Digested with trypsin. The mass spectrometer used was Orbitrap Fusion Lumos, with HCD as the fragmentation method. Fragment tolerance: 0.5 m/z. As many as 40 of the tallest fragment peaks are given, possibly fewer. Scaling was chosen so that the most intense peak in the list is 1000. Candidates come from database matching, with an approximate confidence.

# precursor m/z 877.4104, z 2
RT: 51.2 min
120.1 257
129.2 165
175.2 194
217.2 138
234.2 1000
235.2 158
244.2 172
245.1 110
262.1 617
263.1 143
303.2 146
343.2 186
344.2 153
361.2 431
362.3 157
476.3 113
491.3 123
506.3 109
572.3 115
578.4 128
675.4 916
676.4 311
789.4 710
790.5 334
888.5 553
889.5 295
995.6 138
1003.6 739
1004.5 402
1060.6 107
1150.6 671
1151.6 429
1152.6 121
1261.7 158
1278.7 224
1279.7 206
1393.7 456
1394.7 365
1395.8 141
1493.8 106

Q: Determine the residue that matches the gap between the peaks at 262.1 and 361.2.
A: They sit 99.1 apart, and that matches valine (V) (residue mass 99.1).

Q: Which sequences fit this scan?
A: NFVDQFDVNPSSTGAR
Reliability: secure

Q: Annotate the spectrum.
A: 120.1 is imm. F | 175.2 is y1 | 234.2 is a2 | 244.2 is b2-H2O | 262.1 is b2 | 303.2 is y3 | 343.2 is b3-H2O | 361.2 is b3 | 476.3 is b4 | 491.3 is y5 | 578.4 is y6 | 675.4 is y7 | 676.4 is y7 M+1 | 789.4 is y8 | 790.5 is y8 M+1 | 888.5 is y9 | 889.5 is y9 M+1 | 1003.6 is y10 | 1004.5 is y10 M+1 | 1150.6 is y11 | 1151.6 is y11 M+1 | 1261.7 is y12-NH3 | 1278.7 is y12 | 1279.7 is y12 M+1 | 1393.7 is y13 | 1394.7 is y13 M+1